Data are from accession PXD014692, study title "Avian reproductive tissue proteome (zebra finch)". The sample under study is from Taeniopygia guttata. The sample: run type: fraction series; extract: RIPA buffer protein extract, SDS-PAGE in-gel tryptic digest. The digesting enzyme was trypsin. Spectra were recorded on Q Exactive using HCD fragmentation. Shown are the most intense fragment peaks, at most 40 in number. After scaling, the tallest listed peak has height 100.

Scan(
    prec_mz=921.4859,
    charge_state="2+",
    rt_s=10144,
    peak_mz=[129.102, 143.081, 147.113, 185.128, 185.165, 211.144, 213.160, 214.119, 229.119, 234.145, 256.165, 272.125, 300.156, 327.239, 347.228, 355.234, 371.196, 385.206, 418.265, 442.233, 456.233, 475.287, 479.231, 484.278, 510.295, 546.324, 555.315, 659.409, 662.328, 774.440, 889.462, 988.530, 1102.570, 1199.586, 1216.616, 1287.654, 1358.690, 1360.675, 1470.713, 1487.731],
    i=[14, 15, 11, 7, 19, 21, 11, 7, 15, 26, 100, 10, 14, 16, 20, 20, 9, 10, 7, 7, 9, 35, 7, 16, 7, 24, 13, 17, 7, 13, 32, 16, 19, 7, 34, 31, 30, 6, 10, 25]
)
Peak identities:
ion	m/z
y1 +K	147.113
y2 +S	234.145
y3 +L	347.228
y4 +A	418.265
y5 +G	475.287
y6 +A	546.324
y7 +L	659.409
y8 +D	774.440
y9 +D	889.462
y10 +V	988.530
y11 +N	1102.570
y12 +N	1216.616
y13 +A	1287.654
y14 +A	1358.690
y15 +E	1487.731
b2 +AA	143.081
b3 +L	256.165
b4 +V	355.234
b5 +E	484.278
b6 +A	555.315
y1-18	129.102
y12-17	1199.586
y15-17	1470.713
a4	327.239
int(AL)	185.128
int(LV-28)	185.165
int(LV)	213.160
int(NV)	214.119
int(VE)	229.119
int(EAA)	272.125
int(VEA)	300.156
Shortlist:
* AALVEAANNVDDLAGALSK | very strong, 99%
Modified residues: none
Molecular formula: C78H132N22O29
Error: +2.3 ppm
Share of listed intensity explained: 89%
Precursor neutral mass: 1840.957 Da
Residues whose order the peaks leave open: none